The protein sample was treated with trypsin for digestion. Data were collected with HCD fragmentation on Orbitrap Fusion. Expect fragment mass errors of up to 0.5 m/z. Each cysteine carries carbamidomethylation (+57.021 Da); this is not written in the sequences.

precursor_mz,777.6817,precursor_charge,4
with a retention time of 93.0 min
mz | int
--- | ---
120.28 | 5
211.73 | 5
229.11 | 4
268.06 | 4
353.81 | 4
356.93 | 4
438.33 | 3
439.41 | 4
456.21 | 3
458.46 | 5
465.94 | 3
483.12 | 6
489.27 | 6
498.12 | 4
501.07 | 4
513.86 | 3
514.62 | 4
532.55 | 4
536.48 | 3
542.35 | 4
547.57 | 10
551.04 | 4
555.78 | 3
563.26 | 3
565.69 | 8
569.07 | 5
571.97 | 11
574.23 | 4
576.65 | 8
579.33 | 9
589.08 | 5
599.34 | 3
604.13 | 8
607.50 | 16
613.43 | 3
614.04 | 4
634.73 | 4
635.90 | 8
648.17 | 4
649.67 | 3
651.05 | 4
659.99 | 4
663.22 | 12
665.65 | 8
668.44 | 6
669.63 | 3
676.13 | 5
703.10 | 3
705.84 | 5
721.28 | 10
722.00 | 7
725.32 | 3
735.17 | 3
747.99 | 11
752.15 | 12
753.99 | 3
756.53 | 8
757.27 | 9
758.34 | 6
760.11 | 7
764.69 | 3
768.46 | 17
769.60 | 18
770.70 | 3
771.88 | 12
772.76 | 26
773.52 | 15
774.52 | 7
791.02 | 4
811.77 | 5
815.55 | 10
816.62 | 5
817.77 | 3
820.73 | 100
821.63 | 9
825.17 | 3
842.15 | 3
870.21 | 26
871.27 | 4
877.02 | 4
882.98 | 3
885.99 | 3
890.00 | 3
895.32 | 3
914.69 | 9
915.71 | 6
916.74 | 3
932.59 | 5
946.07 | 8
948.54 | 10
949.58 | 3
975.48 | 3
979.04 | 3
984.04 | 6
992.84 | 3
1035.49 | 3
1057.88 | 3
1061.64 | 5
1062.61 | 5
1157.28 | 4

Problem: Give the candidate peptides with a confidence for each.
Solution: FGRLDILVNNAGVVPTGPLLEASVADWRK
Posterior probability: 99%

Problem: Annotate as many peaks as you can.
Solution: {"y15 2+": 820.73, "y16 2+": 870.21, "b11 2+ or y17-H2O 3+": 607.50, "y14 2+": 771.88, "b10 2+": 571.97, "b7": 815.55, "y15 3+": 547.57, "b8": 914.69, "y6-H2O": 756.53, "y4": 604.13, "b12 2+": 635.90, "b8 iso1": 915.71, "y3": 489.27, "b7 iso1": 816.62, "y9": 1061.64, "y8": 932.59}

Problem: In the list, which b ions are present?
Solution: b7, b8, b10 and b12.

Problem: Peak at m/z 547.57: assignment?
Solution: That peak, m/z 547.57, is y15 3+: the last 15 residues (PTGPLLEASVADWRK), charge 3+.